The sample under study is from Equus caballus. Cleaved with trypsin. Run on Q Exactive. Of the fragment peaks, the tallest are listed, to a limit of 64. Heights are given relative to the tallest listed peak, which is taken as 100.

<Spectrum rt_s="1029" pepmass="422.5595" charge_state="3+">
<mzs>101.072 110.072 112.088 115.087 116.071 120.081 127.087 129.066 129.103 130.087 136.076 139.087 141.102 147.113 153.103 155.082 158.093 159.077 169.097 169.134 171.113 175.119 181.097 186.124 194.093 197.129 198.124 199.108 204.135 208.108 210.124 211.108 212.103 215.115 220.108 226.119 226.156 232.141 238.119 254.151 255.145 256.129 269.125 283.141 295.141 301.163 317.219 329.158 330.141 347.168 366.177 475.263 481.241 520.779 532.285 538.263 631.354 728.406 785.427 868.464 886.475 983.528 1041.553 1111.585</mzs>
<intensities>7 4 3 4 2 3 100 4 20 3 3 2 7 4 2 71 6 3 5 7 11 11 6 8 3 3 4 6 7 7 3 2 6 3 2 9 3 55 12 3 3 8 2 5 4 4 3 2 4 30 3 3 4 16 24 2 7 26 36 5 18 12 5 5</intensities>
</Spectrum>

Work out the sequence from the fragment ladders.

The neutral mass calculated from the precursor m/z 422.5595 and charge 3+ is 1264.657 Da.

Stepping through the y ions from the C-terminus, beginning from water plus a proton (19.018):
y1 175.119: +156.101 = R
y2 232.141: +57.022 = G
y3 347.168: +115.027 = D
y4 475.263: +128.095 = K
y5 532.285: +57.022 = G
y6 631.354: +99.069 = V
y7 728.406: +97.052 = P
y8 785.427: +57.021 = G
y9 886.475: +101.048 = T
y10 983.528: +97.053 = P
y(n) 1111.585: +128.057 = a gap that could be Q, or A + G
Final y -> MH+: 154.08 = a gap that could be G + P

The b series is read from the N-terminus and starts from a proton (1.007):
b2 155.082: +154.075 = a gap that could be G + P
b3 226.119: +71.037 = A
b4 283.141: +57.022 = G
b6 481.241: +198.100 = a gap that could be P + T
b7 538.263: +57.022 = G

Together the steps give [154.075]AGPTGPVGKDGR, with each open stretch written as its mass.

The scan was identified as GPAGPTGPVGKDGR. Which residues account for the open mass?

The gap of 154.075 is GP, calculated 154.074.
The whole peptide comes to 1264.652 Da, against 1264.657 measured.

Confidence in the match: firm
Annotation: 101.072: int(AG-CO), 112.088: imm(R-NH3), 127.087: a2, 129.066: int(AG), 141.102: int(PA-CO), 155.082: b2, 158.093: y1-NH3, 159.077: int(TG), 169.097: int(PA), 169.134: int(PV-CO), 171.113: int(PT-CO), 175.119: y1, 181.097: int(PT-H2O), 186.124: int(GK), 197.129: int(PV), 198.124: a3, 199.108: int(PT), 208.108: b3-H2O, 215.115: y2-NH3, 226.119: b3, 232.141: y2, 238.119: int(GPT-H2O), 254.151: int(GPV), 255.145: a4, 256.129: int(GPT), 283.141: b4, 329.158: y3-H2O, 330.141: y3-NH3, 347.168: y3, 475.263: y4, 481.241: b6, 520.779: y11(2+), 532.285: y5, 538.263: b7, 631.354: y6, 728.406: y7, 785.427: y8, 868.464: y9-H2O, 886.475: y9, 983.528: y10, 1111.585: y12